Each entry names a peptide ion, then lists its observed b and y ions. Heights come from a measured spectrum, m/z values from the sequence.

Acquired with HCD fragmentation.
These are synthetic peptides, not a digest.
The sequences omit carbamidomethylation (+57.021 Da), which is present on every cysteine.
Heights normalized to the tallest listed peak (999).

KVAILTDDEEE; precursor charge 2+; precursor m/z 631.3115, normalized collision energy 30
<pre>
mz[148.060]=999 [y1]
mz[228.171]=100 [b2]
mz[277.103]=130 [y2]
mz[299.208]=150 [b3]
mz[412.292]=470 [b4]
mz[525.376]=420 [b5]
mz[626.424]=130 [b6]
mz[737.247]=80 [y6]
mz[741.451]=120 [b7]
mz[850.331]=60 [y7]
mz[856.477]=360 [b8]
mz[985.520]=569 [b9]
mz[1114.563]=370 [b10]
</pre>

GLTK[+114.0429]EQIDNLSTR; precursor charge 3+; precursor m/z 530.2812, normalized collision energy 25
<pre>
mz[171.113]=220 [b2]
mz[175.119]=80 [y1]
mz[272.160]=50 [b3]
mz[276.167]=80 [y2]
mz[353.180]=50 [y6^2]
mz[363.199]=629 [y3]
mz[386.203]=40 [b6^2]
mz[409.722]=50 [y7^2]
mz[473.751]=40 [y8^2]
mz[476.283]=220 [y4]
mz[500.259]=30 [b8^2]
mz[514.298]=40 [b4]
mz[538.273]=30 [y9^2]
mz[590.326]=390 [y5]
mz[643.341]=70 [b5]
mz[659.341]=200 [y10^2]
mz[705.353]=659 [y6]
mz[709.865]=999 [y11^2]
mz[771.400]=220 [b6]
mz[818.437]=170 [y7]
mz[946.495]=80 [y8]
mz[1075.538]=70 [y9]
mz[1113.553]=40 [b9]
</pre>

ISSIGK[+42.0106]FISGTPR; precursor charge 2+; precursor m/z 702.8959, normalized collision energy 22
<pre>
mz[175.119]=30 [y1]
mz[201.123]=120 [b2]
mz[272.172]=559 [y2]
mz[288.155]=110 [b3]
mz[373.219]=100 [y3]
mz[401.239]=130 [b4]
mz[430.241]=390 [y4]
mz[458.261]=60 [b5]
mz[474.269]=30 [y8^2]
mz[488.279]=20 [b9^2]
mz[502.780]=80 [y9^2]
mz[517.273]=749 [y5]
mz[559.322]=200 [y10^2]
mz[567.314]=20 [b11^2]
mz[602.838]=559 [y11^2]
mz[628.366]=220 [b6]
mz[630.357]=380 [y6]
mz[646.354]=250 [y12^2]
mz[775.435]=180 [b7]
mz[777.425]=759 [y7]
mz[888.519]=220 [b8]
mz[947.531]=210 [y8]
mz[975.551]=100 [b9]
mz[1004.552]=999 [y9]
mz[1032.572]=50 [b10]
mz[1117.636]=120 [y10]
mz[1133.620]=200 [b11]
mz[1204.668]=150 [y11]
mz[1291.700]=60 [y12]
</pre>

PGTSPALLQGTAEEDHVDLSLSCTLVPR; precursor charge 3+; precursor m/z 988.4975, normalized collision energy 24
<pre>
mz[272.172]=599 [y2]
mz[343.161]=599 [b4]
mz[802.881]=400 [b16^2]
mz[832.435]=400 [y7]
mz[852.415]=400 [b17^2]
mz[909.929]=400 [b18^2]
mz[1032.551]=400 [y9]
mz[1050.007]=599 [y19^2]
mz[1114.037]=200 [y20^2]
mz[1170.579]=599 [y21^2]
mz[1260.662]=599 [y11]
mz[1311.166]=999 [y24^2]
mz[1346.660]=400 [b26^2]
</pre>

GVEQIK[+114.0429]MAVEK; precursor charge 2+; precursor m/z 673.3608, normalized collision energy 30
<pre>
mz[147.113]=260 [y1]
mz[157.097]=350 [b2]
mz[276.155]=280 [y2]
mz[286.140]=180 [b3]
mz[375.224]=230 [y3]
mz[414.198]=220 [b4]
mz[446.261]=320 [y4]
mz[466.765]=100 [y7^2]
mz[527.282]=140 [b5]
mz[530.795]=70 [y8^2]
mz[577.301]=529 [y5]
mz[595.316]=320 [y9^2]
mz[644.850]=110 [y10^2]
mz[769.420]=80 [b6]
mz[819.439]=999 [y6]
mz[900.461]=50 [b7]
mz[932.523]=689 [y7]
mz[971.498]=70 [b8]
mz[1060.582]=340 [y8]
mz[1070.566]=110 [b9]
mz[1189.625]=320 [y9]
mz[1199.609]=40 [b10]
</pre>

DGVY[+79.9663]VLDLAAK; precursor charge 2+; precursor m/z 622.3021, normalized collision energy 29
<pre>
mz[147.113]=60 [y1]
mz[173.056]=70 [b2]
mz[218.150]=90 [y2]
mz[272.124]=160 [b3]
mz[289.187]=120 [y3]
mz[402.271]=150 [y4]
mz[515.154]=190 [b4]
mz[517.298]=240 [y5]
mz[536.278]=380 [y9^2]
mz[564.789]=90 [y10^2]
mz[614.222]=70 [b5]
mz[630.382]=370 [y6]
mz[727.306]=30 [b6]
mz[729.451]=360 [y7]
mz[842.333]=30 [b7]
mz[955.417]=20 [b8]
mz[972.480]=999 [y8]
mz[1026.454]=10 [b9]
mz[1071.549]=30 [y9]
</pre>

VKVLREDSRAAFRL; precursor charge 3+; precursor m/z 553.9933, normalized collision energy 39
<pre>
mz[132.102]=42 [y1]
mz[228.171]=73 [b2]
mz[327.239]=31 [b3]
mz[367.227]=10 [y6^2]
mz[410.743]=999 [y7^2]
mz[435.271]=10 [y3]
mz[464.267]=62 [b8^2]
mz[468.257]=31 [y8^2]
mz[506.309]=42 [y4]
mz[532.778]=10 [y9^2]
mz[542.317]=21 [b9^2]
mz[577.346]=114 [y5]
mz[596.424]=31 [b5]
mz[686.888]=31 [b12^2]
mz[716.905]=21 [y12^2]
mz[725.467]=21 [b6]
mz[840.494]=458 [b7]
</pre>

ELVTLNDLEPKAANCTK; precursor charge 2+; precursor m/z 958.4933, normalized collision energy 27
<pre>
mz[147.113]=45 [y1]
mz[243.134]=363 [b2]
mz[248.160]=91 [y2]
mz[342.202]=136 [b3]
mz[408.191]=91 [y3]
mz[443.250]=182 [b4]
mz[522.234]=136 [y4]
mz[556.334]=91 [b5]
mz[593.271]=136 [y5]
mz[664.308]=136 [y6]
mz[680.830]=136 [y12^2]
mz[737.372]=136 [y13^2]
mz[785.404]=91 [b7]
mz[787.896]=590 [y14^2]
mz[837.430]=272 [y15^2]
mz[889.456]=999 [y8]
mz[1018.499]=272 [y9]
mz[1027.531]=91 [b9]
mz[1131.583]=272 [y10]
mz[1246.610]=227 [y11]
mz[1360.653]=500 [y12]
mz[1473.737]=136 [y13]
mz[1574.784]=182 [y14]
</pre>

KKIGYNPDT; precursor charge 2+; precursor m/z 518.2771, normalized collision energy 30
<pre>
mz[120.066]=220 [y1]
mz[235.092]=50 [y2]
mz[257.197]=130 [b2]
mz[332.145]=829 [y3]
mz[352.708]=20 [b6^2]
mz[370.281]=190 [b3]
mz[401.235]=120 [b7^2]
mz[427.303]=40 [b4]
mz[446.188]=130 [y4]
mz[458.748]=999 [b8^2]
mz[590.366]=190 [b5]
mz[666.273]=20 [y6]
mz[704.409]=709 [b6]
mz[779.357]=70 [y7]
mz[801.462]=10 [b7]
mz[907.452]=80 [y8]
mz[916.489]=150 [b8]
</pre>

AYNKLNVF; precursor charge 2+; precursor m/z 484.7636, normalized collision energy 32
<pre>
mz[166.086]=999 [y1]
mz[235.108]=210 [b2]
mz[265.155]=150 [y2]
mz[349.151]=90 [b3]
mz[352.690]=40 [b6^2]
mz[449.245]=30 [y7^2]
mz[477.246]=140 [b4]
mz[590.330]=200 [b5]
mz[620.377]=110 [y5]
mz[704.373]=599 [b6]
mz[734.420]=340 [y6]
mz[803.441]=190 [b7]
mz[897.483]=40 [y7]
</pre>